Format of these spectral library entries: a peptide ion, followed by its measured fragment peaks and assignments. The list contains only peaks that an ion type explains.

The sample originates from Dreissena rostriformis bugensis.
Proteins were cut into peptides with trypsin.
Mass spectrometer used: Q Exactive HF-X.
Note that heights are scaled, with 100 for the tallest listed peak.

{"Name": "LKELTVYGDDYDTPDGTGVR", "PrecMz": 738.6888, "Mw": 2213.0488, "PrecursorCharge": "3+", "mass": [136.076,173.128,175.119,201.124,217.082,242.186,251.103,279.098,296.198,314.208,336.119,351.182,371.228,401.706,451.145,484.310,489.278,604.306,701.357,802.403,847.493,899.420,917.432,1080.504,1134.560], "h": [51,8,18,7,6,6,8,7,9,12,6,39,10,8,13,8,54,31,100,25,6,9,22,7,9], "ann": ["imm Y","internal-TV-CO","y1","internal-TV","internal-DT","b2","internal-DY-CO","internal-DY","internal-LTV-H2O","internal-LTV","internal-YGD","y7²⁺","b3","y8²⁺","internal-YGDD","b4","y5","y6","y7","y8","b7","y9-H2O","y9","y10","b10"]}
Chance of being right: 99%

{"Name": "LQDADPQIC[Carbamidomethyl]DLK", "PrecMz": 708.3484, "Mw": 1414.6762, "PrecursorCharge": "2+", "mass": [101.071,129.102,130.086,147.113,225.123,242.150,260.197,339.203,341.145,357.177,375.224,389.148,430.157,454.230,535.255,614.257,640.290,648.338,873.448,988.476,1059.517,1174.545], "h": [6,43,13,21,21,41,15,8,8,24,6,6,6,7,32,25,5,19,100,10,7,26], "ann": ["imm Q","y1-H2O","y1-NH3","y1","b2-NH3","b2","y2","internal-PQI","internal-DPQ","b3","y3","internal-IC[Carbamidomethyl]D","internal-QDAD","internal-DPQI","y4","internal-PQIC[Carbamidomethyl]D","b6","y5","y7","y8","y9","y10"]}
Chance of being right: 99%